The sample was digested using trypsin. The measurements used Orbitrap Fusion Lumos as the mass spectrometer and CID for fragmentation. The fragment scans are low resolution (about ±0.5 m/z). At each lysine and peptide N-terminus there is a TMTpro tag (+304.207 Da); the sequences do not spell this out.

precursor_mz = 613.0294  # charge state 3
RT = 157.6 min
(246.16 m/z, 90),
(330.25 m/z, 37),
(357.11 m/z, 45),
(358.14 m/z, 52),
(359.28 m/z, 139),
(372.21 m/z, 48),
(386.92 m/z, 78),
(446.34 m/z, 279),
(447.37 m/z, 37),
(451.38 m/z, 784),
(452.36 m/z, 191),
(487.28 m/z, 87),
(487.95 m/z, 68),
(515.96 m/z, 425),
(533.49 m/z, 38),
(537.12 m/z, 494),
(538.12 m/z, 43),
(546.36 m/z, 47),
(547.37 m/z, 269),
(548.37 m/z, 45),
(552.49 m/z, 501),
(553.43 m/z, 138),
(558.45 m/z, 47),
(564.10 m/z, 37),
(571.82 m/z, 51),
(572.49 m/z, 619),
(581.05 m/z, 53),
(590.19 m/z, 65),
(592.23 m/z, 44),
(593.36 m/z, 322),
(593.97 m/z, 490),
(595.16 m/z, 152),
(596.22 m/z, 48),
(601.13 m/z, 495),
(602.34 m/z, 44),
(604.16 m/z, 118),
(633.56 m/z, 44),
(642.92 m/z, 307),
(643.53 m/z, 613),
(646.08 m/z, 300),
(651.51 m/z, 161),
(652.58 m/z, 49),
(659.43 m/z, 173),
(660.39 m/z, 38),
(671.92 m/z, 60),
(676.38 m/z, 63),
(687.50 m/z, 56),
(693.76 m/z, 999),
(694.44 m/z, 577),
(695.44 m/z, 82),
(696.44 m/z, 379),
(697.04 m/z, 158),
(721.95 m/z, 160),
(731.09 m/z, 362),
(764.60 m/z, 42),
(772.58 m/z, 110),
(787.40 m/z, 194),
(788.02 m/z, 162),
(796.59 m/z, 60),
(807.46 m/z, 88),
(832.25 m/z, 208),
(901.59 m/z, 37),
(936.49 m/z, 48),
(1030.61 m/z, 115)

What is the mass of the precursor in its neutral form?
First m/z − 1.00728, then × 3: 1836.066 Da.

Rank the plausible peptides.
QLILEEIFTSLAR
Conf.: very high

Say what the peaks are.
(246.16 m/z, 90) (y2+),
(330.25 m/z, 37) (unassigned),
(357.11 m/z, 45) (unassigned),
(358.14 m/z, 52) (unassigned),
(359.28 m/z, 139) (y3+),
(372.21 m/z, 48) (unassigned),
(386.92 m/z, 78) (unassigned),
(446.34 m/z, 279) (y4+),
(447.37 m/z, 37) (y4+ isotope),
(451.38 m/z, 784) (unassigned),
(452.36 m/z, 191) (unassigned),
(487.28 m/z, 87) (unassigned),
(487.95 m/z, 68) (unassigned),
(515.96 m/z, 425) (b6++),
(533.49 m/z, 38) (y9++),
(537.12 m/z, 494) (unassigned),
(538.12 m/z, 43) (unassigned),
(546.36 m/z, 47) (b2+),
(547.37 m/z, 269) (y5+),
(548.37 m/z, 45) (y5+ isotope),
(552.49 m/z, 501) (unassigned),
(553.43 m/z, 138) (unassigned),
(558.45 m/z, 47) (unassigned),
(564.10 m/z, 37) (unassigned),
(571.82 m/z, 51) (unassigned),
(572.49 m/z, 619) (b7++),
(581.05 m/z, 53) (unassigned),
(590.19 m/z, 65) (unassigned),
(592.23 m/z, 44) (unassigned),
(593.36 m/z, 322) (unassigned),
(593.97 m/z, 490) (unassigned),
(595.16 m/z, 152) (unassigned),
(596.22 m/z, 48) (unassigned),
(601.13 m/z, 495) (unassigned),
(602.34 m/z, 44) (unassigned),
(604.16 m/z, 118) (unassigned),
(633.56 m/z, 44) (unassigned),
(642.92 m/z, 307) (unassigned),
(643.53 m/z, 613) (unassigned),
(646.08 m/z, 300) (b8++),
(651.51 m/z, 161) (unassigned),
(652.58 m/z, 49) (unassigned),
(659.43 m/z, 173) (b3+),
(660.39 m/z, 38) (b3+ isotope),
(671.92 m/z, 60) (unassigned),
(676.38 m/z, 63) (y6-H2O+),
(687.50 m/z, 56) (b9-H2O++),
(693.76 m/z, 999) (unassigned),
(694.44 m/z, 577) (y6+),
(695.44 m/z, 82) (y6+ isotope),
(696.44 m/z, 379) (b9++),
(697.04 m/z, 158) (unassigned),
(721.95 m/z, 160) (unassigned),
(731.09 m/z, 362) (b10-H2O++),
(764.60 m/z, 42) (unassigned),
(772.58 m/z, 110) (b4+),
(787.40 m/z, 194) (unassigned),
(788.02 m/z, 162) (unassigned),
(796.59 m/z, 60) (b11++),
(807.46 m/z, 88) (y7+),
(832.25 m/z, 208) (b12++),
(901.59 m/z, 37) (b5+),
(936.49 m/z, 48) (y8+),
(1030.61 m/z, 115) (b6+)

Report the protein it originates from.
Nipped-B-like protein (NIPBL, Q6KC79), residues 1450 to 1462.

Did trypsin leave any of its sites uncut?
No missed cleavages.